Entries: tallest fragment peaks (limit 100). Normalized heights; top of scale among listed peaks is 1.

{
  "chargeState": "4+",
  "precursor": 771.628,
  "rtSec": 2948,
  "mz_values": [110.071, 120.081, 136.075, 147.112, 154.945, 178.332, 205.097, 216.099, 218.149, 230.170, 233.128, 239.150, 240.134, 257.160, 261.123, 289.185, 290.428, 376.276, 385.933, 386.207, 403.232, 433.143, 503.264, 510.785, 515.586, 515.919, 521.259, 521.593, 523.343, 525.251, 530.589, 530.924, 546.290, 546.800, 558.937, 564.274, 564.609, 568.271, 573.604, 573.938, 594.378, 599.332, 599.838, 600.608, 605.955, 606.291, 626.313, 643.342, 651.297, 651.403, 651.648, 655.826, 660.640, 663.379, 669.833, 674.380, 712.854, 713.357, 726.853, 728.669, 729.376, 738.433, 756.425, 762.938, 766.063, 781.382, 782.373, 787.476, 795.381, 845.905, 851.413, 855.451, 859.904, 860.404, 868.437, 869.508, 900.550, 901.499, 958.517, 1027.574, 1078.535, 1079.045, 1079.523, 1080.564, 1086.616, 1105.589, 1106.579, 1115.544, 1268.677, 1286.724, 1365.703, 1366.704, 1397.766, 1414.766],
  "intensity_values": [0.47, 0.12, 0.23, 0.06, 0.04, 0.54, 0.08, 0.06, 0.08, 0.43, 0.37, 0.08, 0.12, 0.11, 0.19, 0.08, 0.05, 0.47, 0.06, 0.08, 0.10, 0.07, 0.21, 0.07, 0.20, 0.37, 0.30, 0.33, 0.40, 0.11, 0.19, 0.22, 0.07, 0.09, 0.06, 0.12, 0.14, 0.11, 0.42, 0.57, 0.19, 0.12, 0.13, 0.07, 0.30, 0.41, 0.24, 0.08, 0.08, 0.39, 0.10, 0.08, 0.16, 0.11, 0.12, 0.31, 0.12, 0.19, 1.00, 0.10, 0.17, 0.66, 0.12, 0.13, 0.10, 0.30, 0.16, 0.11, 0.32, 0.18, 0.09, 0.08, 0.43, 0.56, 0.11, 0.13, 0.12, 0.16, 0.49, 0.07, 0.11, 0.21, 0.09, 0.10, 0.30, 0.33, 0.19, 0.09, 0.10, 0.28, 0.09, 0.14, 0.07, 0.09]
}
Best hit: (tmt)-GTDK(tmt)C(cam)AC(cam)SNHEPYFGYSGAFK(tmt)
Posterior probability: 99%
Modifications: a TMT 6/10/11-plex tag on the N-terminus, a TMT 6/10/11-plex tag on K4, carbamidomethylation on C5, carbamidomethylation on C7 and a TMT 6/10/11-plex tag on K21; Molecular formula: C128[13C]12H206N31[15N]3O40S2; Calculated monoisotopic mass: 3082.4886 Da; Share of listed intensity explained: 52%; Bonds covered: 16 of 20; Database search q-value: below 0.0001; Protein's organism: Bos taurus
Marked peaks:
376.276,y1
523.343,y2
594.378,y3
651.403,y4
738.433,y5
901.499,y6
958.517,y7
1105.589,y8
1365.703,y10
503.264,b3
510.785,b5^2
626.313,b7^2
669.833,b8^2
726.853,b9^2
795.381,b10^2
530.589,b10^3
859.904,b11^2
573.604,b11^3
605.955,b12^3
289.185,y3-NH3^2
216.099,SGA internal
110.071,immonium H
120.081,immonium F
136.075,immonium Y
230.170,cleaved tag
530.924,b10^3 isotope
573.938,b11^3 isotope
606.291,b12^3 isotope
860.404,b11^2 isotope
1366.704,y10 isotope

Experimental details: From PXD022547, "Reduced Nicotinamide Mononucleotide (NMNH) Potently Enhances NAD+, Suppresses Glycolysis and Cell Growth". The specimen is from Homo sapiens. Proteins were digested with trypsin. Instrument: Orbitrap Fusion Lumos, HCD.